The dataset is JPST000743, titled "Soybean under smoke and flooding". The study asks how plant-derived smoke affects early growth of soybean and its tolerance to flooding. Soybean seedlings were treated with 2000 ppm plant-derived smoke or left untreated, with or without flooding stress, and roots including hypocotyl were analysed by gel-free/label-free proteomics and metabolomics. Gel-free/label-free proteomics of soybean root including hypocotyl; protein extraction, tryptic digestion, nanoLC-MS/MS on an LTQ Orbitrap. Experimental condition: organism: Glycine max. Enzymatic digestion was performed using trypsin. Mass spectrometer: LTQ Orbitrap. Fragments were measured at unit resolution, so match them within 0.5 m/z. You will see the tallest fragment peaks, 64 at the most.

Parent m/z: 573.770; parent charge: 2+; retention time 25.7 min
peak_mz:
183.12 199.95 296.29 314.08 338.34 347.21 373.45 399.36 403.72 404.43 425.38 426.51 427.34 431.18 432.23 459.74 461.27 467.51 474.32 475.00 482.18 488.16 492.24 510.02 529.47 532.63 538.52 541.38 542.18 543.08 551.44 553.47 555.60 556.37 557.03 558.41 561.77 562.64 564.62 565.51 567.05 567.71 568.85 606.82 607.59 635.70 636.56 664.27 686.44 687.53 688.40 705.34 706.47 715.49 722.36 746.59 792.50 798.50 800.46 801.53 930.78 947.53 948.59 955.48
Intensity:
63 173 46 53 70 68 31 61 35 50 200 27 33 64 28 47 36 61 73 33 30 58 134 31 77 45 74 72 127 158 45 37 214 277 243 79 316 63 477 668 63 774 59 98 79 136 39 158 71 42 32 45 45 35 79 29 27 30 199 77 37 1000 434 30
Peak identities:
* 183.12 = b2-NH3
* 338.34 = y2
* 347.21 = b3
* 425.38 = y3
* 426.51 = y3 isotope
* 461.27 = b4
* 474.32 = y7++
* 564.62 = precursor-H2O++
* 686.44 = y5
* 687.53 = y5 isotope
* 705.34 = b6-NH3
* 722.36 = b6
* 792.50 = b7-NH3
* 800.46 = y6
* 801.53 = y6 isotope
* 947.53 = y7
* 948.59 = y7 isotope
* 955.48 = b8-NH3
Possible sequences:
#1 AQFNNFSYR: confident
Mods: none; Elemental formula: C52H71N15O15; Calculated monoisotopic mass: 1145.5254 Da; Intensity explained: 37%; Bond coverage: 5 of 8; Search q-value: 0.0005; Neutral mass: 1145.525 Da